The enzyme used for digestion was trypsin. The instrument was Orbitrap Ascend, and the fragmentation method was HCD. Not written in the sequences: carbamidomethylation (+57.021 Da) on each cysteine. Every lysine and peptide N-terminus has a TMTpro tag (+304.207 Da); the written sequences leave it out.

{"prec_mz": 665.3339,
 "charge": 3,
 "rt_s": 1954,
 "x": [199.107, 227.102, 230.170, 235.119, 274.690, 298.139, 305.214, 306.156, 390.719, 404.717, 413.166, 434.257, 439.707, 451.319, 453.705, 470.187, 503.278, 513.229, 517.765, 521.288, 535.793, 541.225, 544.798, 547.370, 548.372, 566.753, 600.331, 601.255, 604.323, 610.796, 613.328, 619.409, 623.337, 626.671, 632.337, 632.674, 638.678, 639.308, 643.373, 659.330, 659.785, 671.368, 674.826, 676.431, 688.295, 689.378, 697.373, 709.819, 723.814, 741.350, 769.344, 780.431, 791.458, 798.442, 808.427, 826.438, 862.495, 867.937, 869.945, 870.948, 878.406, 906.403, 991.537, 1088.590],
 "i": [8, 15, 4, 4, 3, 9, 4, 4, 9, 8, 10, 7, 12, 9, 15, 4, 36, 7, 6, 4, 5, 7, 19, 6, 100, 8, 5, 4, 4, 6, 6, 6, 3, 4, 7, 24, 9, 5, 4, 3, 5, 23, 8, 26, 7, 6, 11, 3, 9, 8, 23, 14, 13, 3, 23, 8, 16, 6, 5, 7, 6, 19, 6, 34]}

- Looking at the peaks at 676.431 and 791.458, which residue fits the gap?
  The residue mass of aspartate (D) is 115.027, which matches the gap of 115.027.

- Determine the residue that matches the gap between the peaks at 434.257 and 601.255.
  gap=166.998; residue=serine (S) with phosphorylation; residue mass=166.998

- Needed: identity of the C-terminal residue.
  K (lysine).

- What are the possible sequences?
  ES(ph)PAHPEADGAPK 99%

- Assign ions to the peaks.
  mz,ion
451.319,y_1
548.372,y_2
274.690,y_2^2
619.409,y_3
676.431,y_4
791.458,y_5
862.495,y_6
991.537,y_7
1088.590,y_8
544.798,y_8^2
613.328,y_9^2
697.373,y_11^2
434.257,b_1
601.255,b_2
769.344,b_4
906.403,b_5
453.705,b_5^2
566.753,b_7^2
659.785,b_9^2
688.295,b_10^2
723.814,b_11^2
535.793,y_8-18^2
604.323,y_9-18^2
503.278,b_2-98
600.331,b_3-98
671.368,b_4-98
808.427,b_5-98
404.717,b_5-98^2
517.765,b_7-98^2
610.796,b_9-98^2
639.308,b_10-98^2
674.826,b_11-98^2
741.350,a_4
878.406,a_5
632.674,parent-98^3
659.330,parent-18^3
199.107,int PE-28
227.102,int PE
235.119,int HP
298.139,int PEA
306.156,int PAH
413.166,int PEAD
470.187,int PEADG
541.225,int PEADGA
305.214,tag ion